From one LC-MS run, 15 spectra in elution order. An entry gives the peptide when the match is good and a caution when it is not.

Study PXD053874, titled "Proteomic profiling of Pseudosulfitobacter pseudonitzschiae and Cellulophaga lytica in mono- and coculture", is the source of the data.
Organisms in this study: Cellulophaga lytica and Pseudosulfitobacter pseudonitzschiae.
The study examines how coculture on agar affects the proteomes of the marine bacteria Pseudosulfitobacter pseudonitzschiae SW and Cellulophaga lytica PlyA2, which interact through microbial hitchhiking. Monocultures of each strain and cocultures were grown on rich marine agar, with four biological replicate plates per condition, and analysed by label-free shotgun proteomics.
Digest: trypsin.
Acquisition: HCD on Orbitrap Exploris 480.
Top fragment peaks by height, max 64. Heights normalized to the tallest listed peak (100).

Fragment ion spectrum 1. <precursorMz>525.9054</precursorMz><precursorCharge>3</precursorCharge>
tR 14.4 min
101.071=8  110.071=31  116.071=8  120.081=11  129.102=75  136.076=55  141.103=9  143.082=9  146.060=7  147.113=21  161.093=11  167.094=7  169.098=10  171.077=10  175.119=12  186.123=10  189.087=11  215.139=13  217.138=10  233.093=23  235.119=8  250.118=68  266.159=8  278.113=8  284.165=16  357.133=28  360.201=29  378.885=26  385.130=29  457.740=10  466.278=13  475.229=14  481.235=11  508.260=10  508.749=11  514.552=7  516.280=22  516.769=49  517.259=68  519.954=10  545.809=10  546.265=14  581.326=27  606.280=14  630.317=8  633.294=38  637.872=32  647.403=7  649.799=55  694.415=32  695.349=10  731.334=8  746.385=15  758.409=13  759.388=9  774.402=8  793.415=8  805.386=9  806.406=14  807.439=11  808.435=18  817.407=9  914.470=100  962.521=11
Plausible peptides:
1) NYSCGHPALSADGQR | highly likely
Protein: OmpA/MotB domain protein (Celly_3258, F0RF59)
Protein's organism: Cellulophaga lytica
Fragment matches:
175.119: y1
360.201: y3
475.229: y4
546.265: y5
633.294: y6
746.385: y7
817.407: y8
914.470: y9
457.740: y9(2+)
606.280: y12(2+)
649.799: y13(2+)
731.334: y14(2+)
278.113: b2
517.259: y10-H2O(2+)
250.118: a2
141.103: int. PA-CO
169.098: int. PA
235.119: int. HP
385.130: int. SCGH
101.071: immonium Q
110.071: immonium H
136.076: immonium Y

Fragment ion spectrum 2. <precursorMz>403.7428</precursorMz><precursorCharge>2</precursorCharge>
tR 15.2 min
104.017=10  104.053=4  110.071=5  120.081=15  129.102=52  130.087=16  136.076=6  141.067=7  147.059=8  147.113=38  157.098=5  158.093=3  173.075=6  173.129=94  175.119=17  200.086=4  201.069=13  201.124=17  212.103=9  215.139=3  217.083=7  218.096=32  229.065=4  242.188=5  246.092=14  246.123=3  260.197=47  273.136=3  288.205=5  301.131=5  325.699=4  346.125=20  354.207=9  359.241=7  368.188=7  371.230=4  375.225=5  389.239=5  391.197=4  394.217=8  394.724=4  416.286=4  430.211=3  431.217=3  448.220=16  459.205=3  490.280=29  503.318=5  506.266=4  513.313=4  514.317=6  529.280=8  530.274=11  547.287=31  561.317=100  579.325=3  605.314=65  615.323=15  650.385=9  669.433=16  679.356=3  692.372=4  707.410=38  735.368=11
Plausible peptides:
1) VGFKDIK | almost certain
Chemical formula: C38H63N9O10
Mass error: +1.6 ppm
Intensity explained: 33%
Bond coverage: 6 of 6
Protein: Elongation factor G (fusA, F0REZ0)
Protein's organism: Cellulophaga lytica
Cleavage: one end was not made by the enzyme
Stretches of unproven order: none
Fragment matches:
147.113: y1
260.197: y2
375.225: y3
503.318: y4
650.385: y5
325.699: y5(2+)
707.410: y6
354.207: y6(2+)
157.098: b2
547.287: b5
130.087: y1-NH3
242.188: y2-H2O
529.280: b5-H2O
129.102: a2
391.197: int. FKD
448.220: int. GFKD
120.081: immonium F

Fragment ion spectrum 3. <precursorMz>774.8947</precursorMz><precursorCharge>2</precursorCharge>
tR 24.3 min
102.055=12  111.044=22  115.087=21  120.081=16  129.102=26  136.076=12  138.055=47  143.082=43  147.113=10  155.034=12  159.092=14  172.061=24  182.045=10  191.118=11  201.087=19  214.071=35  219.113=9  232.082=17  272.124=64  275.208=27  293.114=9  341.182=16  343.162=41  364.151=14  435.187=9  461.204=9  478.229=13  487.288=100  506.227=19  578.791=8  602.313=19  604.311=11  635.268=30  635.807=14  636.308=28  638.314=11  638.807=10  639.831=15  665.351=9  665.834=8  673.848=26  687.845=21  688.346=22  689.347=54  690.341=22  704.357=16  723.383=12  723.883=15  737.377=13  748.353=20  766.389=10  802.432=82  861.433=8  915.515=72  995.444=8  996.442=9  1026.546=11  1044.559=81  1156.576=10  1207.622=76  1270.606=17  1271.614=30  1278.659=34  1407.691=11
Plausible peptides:
1) FAWERPSKGSEVVG | about even
Fragment matches:
665.834: y12(2+)
219.113: b2
690.341: b5
638.314: b11(2+)
687.845: b12(2+)
737.377: b13(2+)
191.118: a2
766.389: p-NH3(2+)
102.055: immonium E
120.081: immonium F
159.092: immonium W
688.346: b12(2+) 13C

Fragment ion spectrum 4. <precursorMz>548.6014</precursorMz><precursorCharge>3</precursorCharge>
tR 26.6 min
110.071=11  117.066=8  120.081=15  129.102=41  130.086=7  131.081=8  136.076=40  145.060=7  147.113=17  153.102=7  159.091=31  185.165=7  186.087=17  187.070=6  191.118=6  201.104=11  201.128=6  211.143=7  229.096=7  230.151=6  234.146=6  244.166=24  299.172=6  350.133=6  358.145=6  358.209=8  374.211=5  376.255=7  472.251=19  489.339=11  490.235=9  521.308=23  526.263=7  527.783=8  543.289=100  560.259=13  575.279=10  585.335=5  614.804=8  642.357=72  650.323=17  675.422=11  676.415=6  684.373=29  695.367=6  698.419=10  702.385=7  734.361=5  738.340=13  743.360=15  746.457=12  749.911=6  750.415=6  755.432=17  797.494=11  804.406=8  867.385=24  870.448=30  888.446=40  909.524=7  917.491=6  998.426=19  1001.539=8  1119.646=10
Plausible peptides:
1) GTWAC[+71.0371]HLEDNSLVK | highly likely
Protein: CTP synthase (pyrG, F0RH17)
Protein's organism: Cellulophaga lytica
Fragment matches:
147.113: y1
804.406: y7
917.491: y8
527.783: y9(2+)
614.804: y10(2+)
650.323: y11(2+)
743.360: y12(2+)
129.102: y1-H2O
130.086: y1-NH3
734.361: y12-H2O(2+)
131.081: a2
110.071: immonium H
159.091: immonium W

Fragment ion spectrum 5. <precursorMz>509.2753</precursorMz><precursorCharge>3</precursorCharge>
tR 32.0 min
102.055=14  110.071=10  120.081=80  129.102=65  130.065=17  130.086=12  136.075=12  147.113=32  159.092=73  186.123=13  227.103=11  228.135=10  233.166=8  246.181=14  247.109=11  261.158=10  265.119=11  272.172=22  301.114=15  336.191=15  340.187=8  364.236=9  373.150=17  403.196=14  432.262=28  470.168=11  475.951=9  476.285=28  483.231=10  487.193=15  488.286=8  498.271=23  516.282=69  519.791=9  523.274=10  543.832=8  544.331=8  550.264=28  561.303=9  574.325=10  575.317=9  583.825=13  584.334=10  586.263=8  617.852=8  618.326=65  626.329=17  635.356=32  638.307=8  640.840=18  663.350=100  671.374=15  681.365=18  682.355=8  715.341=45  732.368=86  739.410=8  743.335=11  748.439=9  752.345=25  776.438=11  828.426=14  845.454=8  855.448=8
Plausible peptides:
1) IIHFDIDPAEINK via the M+1 peak | highly likely
Chemical formula: C70H109N17O21
Intensity explained: 22%
Bond coverage: 7 of 12
Protein: Acetolactate synthase (Celly_2747, F0RAY7)
Protein's organism: Cellulophaga lytica
Stretches of unproven order: I1-H3, F4-D5, A9-I11
Fragment matches:
147.113: y1
261.158: y2
574.325: y5
671.374: y6
336.191: y6(2+)
364.236: b3
626.329: b5
739.410: b6
129.102: y1-H2O
130.086: y1-NH3
102.055: immonium E
110.071: immonium H
120.081: immonium F

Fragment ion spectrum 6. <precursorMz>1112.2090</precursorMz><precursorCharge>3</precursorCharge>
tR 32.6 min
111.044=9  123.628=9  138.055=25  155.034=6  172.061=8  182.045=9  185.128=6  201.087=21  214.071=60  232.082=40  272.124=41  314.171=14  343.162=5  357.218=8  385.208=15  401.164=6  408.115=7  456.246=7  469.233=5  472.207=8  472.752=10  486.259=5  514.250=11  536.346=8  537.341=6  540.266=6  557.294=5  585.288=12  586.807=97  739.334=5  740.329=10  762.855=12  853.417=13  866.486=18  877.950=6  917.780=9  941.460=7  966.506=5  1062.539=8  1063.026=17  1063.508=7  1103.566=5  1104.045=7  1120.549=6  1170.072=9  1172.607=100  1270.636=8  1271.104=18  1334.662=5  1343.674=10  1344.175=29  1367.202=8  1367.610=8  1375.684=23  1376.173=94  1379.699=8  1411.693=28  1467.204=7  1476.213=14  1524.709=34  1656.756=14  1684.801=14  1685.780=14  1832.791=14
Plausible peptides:
1) AEALEAPISDVDGMVIGGHSDTGM[+15.9949]VPLTAHATR | about even
2) AEALEAPISDVDGM[+15.9949]VIGGHSDTGMVPLTAHATR | less likely
The peaks do not settle the modification site.
Protein: Malate dehydrogenase (mdh, F0RGC3)
Protein's organism: Cellulophaga lytica
Fragment matches (best match):
866.486: y8
201.087: b2
272.124: b3
385.208: b4
514.250: b5
585.288: b6
1467.204: y29-NH3(2+)
486.259: a5
557.294: a6

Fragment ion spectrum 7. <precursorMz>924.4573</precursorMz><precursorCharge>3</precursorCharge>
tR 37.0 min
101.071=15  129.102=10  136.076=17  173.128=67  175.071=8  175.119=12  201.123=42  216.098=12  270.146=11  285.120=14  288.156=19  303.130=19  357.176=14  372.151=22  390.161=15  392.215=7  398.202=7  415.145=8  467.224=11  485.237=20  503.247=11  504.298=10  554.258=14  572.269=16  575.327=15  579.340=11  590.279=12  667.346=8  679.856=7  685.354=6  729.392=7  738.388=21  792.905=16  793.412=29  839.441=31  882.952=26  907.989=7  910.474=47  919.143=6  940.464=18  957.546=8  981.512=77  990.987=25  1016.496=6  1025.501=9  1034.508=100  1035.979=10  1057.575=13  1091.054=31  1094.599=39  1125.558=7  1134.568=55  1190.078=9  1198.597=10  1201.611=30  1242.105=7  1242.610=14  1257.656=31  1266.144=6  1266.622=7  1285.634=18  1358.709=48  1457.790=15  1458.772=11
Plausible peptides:
1) SISSQSISTDGSYVTYIAATYASNKR via the M+1 peak | almost certain
Chemical formula: C119H188N32O44
Intensity explained: 79%
Bond coverage: 19 of 25
Protein: Secreted dipeptidyl-peptidase IV family protein (Celly_0995, F0RE62)
Protein's organism: Cellulophaga lytica
Stretches of unproven order: S1-I2, G11-Y13, A22-K25
Fragment matches:
175.119: y1
575.327: y5
738.388: y6
839.441: y7
910.474: y8
981.512: y9
1094.599: y10
1257.656: y11
1358.709: y12
679.856: y12(2+)
1457.790: y13
729.392: y13(2+)
882.952: y16(2+)
940.464: y17(2+)
990.987: y18(2+)
1034.508: y19(2+)
1091.054: y20(2+)
1134.568: y21(2+)
1198.597: y22(2+)
1242.105: y23(2+)
1285.634: y24(2+)
201.123: b2
288.156: b3
503.247: b5
590.279: b6
1025.501: y19-H2O(2+)
1125.558: y21-H2O(2+)
1190.078: y22-NH3(2+)
270.146: b3-H2O
357.176: b4-H2O
485.237: b5-H2O
572.269: b6-H2O
685.354: b7-H2O
173.128: a2
175.071: int. SS
216.098: int. SQ
285.120: int. SSQ-H2O
303.130: int. SSQ
390.161: int. SSQS
101.071: immonium Q
136.076: immonium Y
1242.610: y23(2+) 13C

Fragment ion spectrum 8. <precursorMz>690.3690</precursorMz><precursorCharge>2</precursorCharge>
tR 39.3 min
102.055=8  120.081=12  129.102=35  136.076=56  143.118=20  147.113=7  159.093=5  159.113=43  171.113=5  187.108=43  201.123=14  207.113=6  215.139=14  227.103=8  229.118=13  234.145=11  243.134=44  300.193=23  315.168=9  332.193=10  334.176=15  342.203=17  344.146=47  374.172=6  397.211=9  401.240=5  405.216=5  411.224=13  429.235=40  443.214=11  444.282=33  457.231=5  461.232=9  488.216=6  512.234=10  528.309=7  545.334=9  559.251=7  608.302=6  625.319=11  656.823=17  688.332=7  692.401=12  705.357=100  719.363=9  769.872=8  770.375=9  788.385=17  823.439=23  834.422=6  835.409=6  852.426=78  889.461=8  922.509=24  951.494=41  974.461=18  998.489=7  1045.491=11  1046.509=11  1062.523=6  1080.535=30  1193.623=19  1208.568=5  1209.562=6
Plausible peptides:
1) IDDIVMFTPLSK via the M+1 peak | almost certain
Chemical formula: C63H103N13O19S
Intensity explained: 26%
Bond coverage: 9 of 11
Protein: Chaperone protein ClpB (clpB, F0R9X4)
Protein's organism: Cellulophaga lytica
Stretches of unproven order: I1-D2, P9-L10
Fragment matches:
147.113: y1
234.145: y2
444.282: y4
545.334: y5
692.401: y6
823.439: y7
922.509: y8
229.118: b2
344.146: b3
457.231: b4
129.102: y1-H2O
528.309: y5-NH3
201.123: a2
429.235: a4
120.081: immonium F

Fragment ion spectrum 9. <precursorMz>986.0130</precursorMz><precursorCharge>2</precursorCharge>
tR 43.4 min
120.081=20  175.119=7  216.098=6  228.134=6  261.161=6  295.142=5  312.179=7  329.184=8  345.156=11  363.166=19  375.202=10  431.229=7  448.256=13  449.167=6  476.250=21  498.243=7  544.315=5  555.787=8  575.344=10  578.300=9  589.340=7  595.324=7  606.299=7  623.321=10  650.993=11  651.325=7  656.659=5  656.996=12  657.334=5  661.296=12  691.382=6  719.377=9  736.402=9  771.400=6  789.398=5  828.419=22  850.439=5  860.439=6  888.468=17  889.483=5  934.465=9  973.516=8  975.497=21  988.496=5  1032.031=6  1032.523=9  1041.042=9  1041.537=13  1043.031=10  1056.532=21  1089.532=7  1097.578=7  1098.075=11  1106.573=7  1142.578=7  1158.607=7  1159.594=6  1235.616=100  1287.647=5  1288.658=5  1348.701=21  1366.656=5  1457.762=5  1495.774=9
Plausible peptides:
1) FTNLFLPYSPTDSVELK | highly likely
Chemical formula: C93H139N19O28
Mass error: +3.9 ppm
Intensity explained: 50%
Bond coverage: 7 of 16
Protein: Saccharopine dehydrogenase (NADP(+), L-lysine-forming) (Celly_0913, F0RDJ7)
Protein's organism: Cellulophaga lytica
Cleavage: one end was not made by the enzyme
Stretches of unproven order: F1-N3, P7-Y8, P10-D12, S13-K17
Fragment matches:
575.344: y5
888.468: y8
975.497: y9
1235.616: y11
1348.701: y12
1495.774: y13
363.166: b3
476.250: b4
623.321: b5
736.402: b6
345.156: b3-H2O
606.299: b5-NH3
719.377: b6-NH3
448.256: a4
595.324: a5
216.098: int. TN
228.134: int. NL
261.161: int. LF
329.184: int. TNL
375.202: int. NLF
120.081: immonium F

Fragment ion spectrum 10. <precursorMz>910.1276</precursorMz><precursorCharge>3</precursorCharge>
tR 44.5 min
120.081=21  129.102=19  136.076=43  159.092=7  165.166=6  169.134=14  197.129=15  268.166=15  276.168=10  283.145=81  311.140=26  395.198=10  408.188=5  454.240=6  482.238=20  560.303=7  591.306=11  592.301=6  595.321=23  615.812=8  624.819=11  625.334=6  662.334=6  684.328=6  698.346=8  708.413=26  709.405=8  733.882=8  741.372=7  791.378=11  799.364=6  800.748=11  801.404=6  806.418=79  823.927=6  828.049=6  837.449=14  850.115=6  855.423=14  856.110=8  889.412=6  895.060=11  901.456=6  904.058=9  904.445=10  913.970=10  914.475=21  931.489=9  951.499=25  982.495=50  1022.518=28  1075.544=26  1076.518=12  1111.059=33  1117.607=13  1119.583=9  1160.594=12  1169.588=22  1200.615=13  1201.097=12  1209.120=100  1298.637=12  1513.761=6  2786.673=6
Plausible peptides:
1) YFPVAWHAELSKEFANELLSYGR via the M+1 peak | almost certain
Chemical formula: C129H183N31O35
Intensity explained: 72%
Bond coverage: 16 of 22
Protein: Urocanate hydratase (hutU, F0RD00)
Protein's organism: Cellulophaga lytica
Stretches of unproven order: Y1-F2, A8-L10, S11-K12, Y21-R23
Fragment matches:
395.198: y3
482.238: y4
595.321: y5
708.413: y6
837.449: y7
951.499: y8
1022.518: y9
1169.588: y10
1298.637: y11
1513.761: y13
913.970: y16(2+)
982.495: y17(2+)
1075.544: y18(2+)
1111.059: y19(2+)
1160.594: y20(2+)
1209.120: y21(2+)
806.418: y21(3+)
311.140: b2
408.188: b3
1200.615: y21-NH3(2+)
283.145: a2
169.134: int. PV-CO
197.129: int. PV
268.166: int. PVA
591.306: int. PVAWH
120.081: immonium F
136.076: immonium Y
159.092: immonium W
914.475: y16(2+) 13C

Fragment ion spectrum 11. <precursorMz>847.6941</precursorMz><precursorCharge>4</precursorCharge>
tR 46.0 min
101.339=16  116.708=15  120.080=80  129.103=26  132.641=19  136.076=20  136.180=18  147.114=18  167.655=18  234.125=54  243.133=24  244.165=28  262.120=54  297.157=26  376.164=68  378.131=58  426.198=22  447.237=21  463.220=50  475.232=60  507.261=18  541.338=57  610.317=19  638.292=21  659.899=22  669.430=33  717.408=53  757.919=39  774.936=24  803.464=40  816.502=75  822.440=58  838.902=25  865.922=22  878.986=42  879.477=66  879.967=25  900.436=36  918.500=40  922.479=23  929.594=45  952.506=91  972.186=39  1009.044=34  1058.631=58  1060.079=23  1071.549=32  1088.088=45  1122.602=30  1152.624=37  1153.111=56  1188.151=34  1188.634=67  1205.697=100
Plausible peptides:
1) NFNVPAQELAEGTLFIEINNAALN[+0.9840]GDKDKLK | highly likely
Chemical formula: C150H239N39O50
Mass error: +3.4 ppm
Intensity explained: 44%
Bond coverage: 15 of 30
Protein: Cytochrome c oxidase accessory protein CcoG (Celly_2053, F0REA0)
Protein's organism: Cellulophaga lytica
Stretches of unproven order: N1-F2, P5-E8, G12-T13, I18-L23, G25-L30
Fragment matches:
147.114: y1
803.464: y7
918.500: y8
757.919: y14(2+)
822.440: y15(2+)
878.986: y16(2+)
952.506: y17(2+)
1009.044: y18(2+)
1088.088: y20(2+)
1152.624: y21(2+)
1188.151: y22(2+)
262.120: b2
376.164: b3
475.232: b4
900.436: b8
129.103: y1-H2O
234.125: a2
447.237: a4
297.157: int. PAQ
426.198: int. PAQE
120.080: immonium F

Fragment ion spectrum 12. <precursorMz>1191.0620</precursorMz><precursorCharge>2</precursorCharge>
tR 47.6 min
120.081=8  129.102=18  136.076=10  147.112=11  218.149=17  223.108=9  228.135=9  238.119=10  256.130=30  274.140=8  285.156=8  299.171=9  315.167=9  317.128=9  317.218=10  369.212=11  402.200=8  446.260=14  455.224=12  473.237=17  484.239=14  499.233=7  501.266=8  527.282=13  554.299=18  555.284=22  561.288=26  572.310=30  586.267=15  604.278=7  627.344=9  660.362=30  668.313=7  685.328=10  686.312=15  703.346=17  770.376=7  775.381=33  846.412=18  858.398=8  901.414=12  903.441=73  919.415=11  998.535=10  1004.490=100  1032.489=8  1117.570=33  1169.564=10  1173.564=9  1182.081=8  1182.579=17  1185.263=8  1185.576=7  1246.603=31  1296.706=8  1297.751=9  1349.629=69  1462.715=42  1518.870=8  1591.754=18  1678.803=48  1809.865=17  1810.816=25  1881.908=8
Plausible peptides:
1) VSSINAMSELCEITGADVDEVAK | highly likely
Protein: UDP-glucose 6-dehydrogenase (Celly_1354, F0RHE0)
Protein's organism: Cellulophaga lytica
Fragment matches:
147.112: y1
218.149: y2
317.218: y3
446.260: y4
561.288: y5
660.362: y6
775.381: y7
846.412: y8
903.441: y9
1004.490: y10
1117.570: y11
1246.603: y12
1349.629: y13
1462.715: y14
1591.754: y15
1678.803: y16
274.140: b3
501.266: b5
572.310: b6
703.346: b7
919.415: b9
1032.489: b10
129.102: y1-H2O
256.130: b3-H2O
369.212: b4-H2O
484.239: b5-NH3
554.299: b6-H2O
555.284: b6-NH3
685.328: b7-H2O
686.312: b7-NH3
901.414: b9-H2O
228.135: int. IN
299.171: int. INA
315.167: int. SIN
317.128: int. NAM
402.200: int. SSIN

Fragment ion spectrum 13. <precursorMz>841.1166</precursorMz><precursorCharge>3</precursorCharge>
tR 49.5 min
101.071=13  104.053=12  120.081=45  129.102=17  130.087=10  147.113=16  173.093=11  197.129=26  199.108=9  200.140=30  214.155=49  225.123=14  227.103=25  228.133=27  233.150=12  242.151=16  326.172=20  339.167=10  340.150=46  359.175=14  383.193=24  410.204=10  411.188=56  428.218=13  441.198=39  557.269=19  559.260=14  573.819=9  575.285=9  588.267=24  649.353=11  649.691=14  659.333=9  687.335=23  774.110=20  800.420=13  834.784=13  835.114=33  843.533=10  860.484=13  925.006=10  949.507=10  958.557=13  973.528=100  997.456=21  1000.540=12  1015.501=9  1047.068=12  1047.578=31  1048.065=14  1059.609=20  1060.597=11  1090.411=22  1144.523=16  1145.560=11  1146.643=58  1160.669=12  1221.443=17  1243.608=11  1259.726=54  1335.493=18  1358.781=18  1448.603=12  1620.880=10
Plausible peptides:
1) QLDAFPEVDFVLSTDNLKELVK via the M+1 peak | almost certain
Chemical formula: C115H182N26O37
Intensity explained: 75%
Bond coverage: 13 of 21
Protein: Patched family protein (Celly_1834, F0RC23)
Protein's organism: Cellulophaga lytica
Stretches of unproven order: Q1-L2, D3-A4, D9-F10, N16-V21
Fragment matches:
147.113: y1
843.533: y7
958.557: y8
1059.609: y9
1146.643: y10
573.819: y10(2+)
1259.726: y11
1358.781: y12
1620.880: y14
860.484: y15(2+)
925.006: y16(2+)
973.528: y17(2+)
1047.068: y18(2+)
242.151: b2
428.218: b4
575.285: b5
129.102: y1-H2O
130.087: y1-NH3
225.123: b2-NH3
339.167: b3-H2O
340.150: b3-NH3
410.204: b4-H2O
411.188: b4-NH3
557.269: b5-H2O
997.456: b9-H2O
1144.523: b10-H2O
1243.608: b11-H2O
101.071: a1
214.155: a2
834.784: p-H2O(3+)
835.114: p-NH3(3+)
199.108: int. PE-CO
200.140: int. NL-CO
227.103: int. PE
228.133: int. NL
326.172: int. PEV
441.198: int. PEVD
588.267: int. PEVDF
687.335: int. PEVDFV
120.081: immonium F
1047.578: y18(2+) 13C

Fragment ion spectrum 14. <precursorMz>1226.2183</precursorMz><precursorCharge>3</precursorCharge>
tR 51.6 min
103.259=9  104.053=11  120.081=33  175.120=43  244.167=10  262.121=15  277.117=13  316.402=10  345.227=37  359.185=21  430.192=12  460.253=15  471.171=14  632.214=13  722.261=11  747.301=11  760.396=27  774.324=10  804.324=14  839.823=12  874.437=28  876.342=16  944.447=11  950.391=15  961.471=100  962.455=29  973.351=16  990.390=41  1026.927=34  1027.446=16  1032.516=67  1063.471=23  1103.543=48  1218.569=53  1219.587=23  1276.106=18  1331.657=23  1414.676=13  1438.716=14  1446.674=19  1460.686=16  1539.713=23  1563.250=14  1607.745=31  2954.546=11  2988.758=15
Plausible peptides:
1) MINSDGEENP[+15.9949]EEDFAFNIFELDAASNNSVDGIR via the M+1 peak | highly likely
Chemical formula: C155H231N41O61S
Intensity explained: 63%
Bond coverage: 15 of 32
Protein: DNA polymerase III subunit gamma/tau (dnaX, F0RIP5)
Protein's organism: Cellulophaga lytica
Stretches of unproven order: M1-E7, P10-I18, N27-V29, G31-I32
Fragment matches:
175.120: y1
345.227: y3
460.253: y4
760.396: y7
874.437: y8
961.471: y9
1032.516: y10
1103.543: y11
1218.569: y12
1331.657: y13
1460.686: y14
1607.745: y15
747.301: b7
876.342: b8
990.390: b9
944.447: y9-NH3
973.351: b9-NH3
262.121: int. FN
277.117: int. FE
430.192: int. INSD
104.053: immonium M
120.081: immonium F

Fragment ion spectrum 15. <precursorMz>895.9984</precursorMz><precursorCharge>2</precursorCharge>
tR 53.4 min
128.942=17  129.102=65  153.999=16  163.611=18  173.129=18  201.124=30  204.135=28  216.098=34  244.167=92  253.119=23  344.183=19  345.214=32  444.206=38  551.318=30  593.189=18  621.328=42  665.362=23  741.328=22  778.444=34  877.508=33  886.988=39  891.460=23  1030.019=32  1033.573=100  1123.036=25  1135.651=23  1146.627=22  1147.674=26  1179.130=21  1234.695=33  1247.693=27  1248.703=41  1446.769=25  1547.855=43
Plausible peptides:
1) SGAIDIVIVDSVAALTPK with a sodium ion in place of a proton (+21.982 Da) (unlocalised) | about even
Fragment matches:
244.167: y2
345.214: y3
1135.651: y11
1234.695: y12
216.098: b3
444.206: b5
1446.769: b15
1547.855: b16
129.102: y1-H2O
886.988: p-H2O(2+)